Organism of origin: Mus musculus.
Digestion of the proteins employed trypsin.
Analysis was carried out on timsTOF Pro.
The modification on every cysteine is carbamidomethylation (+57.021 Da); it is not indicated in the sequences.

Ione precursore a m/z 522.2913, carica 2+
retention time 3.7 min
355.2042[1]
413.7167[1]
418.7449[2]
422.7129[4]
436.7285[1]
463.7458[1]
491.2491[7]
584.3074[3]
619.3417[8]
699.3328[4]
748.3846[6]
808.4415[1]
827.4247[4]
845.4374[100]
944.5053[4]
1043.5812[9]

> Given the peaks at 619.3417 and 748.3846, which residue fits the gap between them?
The match is glutamate (E): gap 129.0429, residue mass 129.0426.

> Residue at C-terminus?
K, that is, lysine.

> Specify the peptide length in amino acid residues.
The peptide is 10 residues long.

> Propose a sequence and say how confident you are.
VVPEKGTADK (secure, 99%)

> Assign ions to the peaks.
845.4374 y8, 1043.5812 prec, 619.3417 y6, 491.2491 y5, 748.3846 y7, 944.5053 y9, 827.4247 y8-H2O, 584.3074 int. PEKGTA

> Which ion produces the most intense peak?
It is y8 at m/z 845.4374: the last 8 residues (PEKGTADK), charge 1+.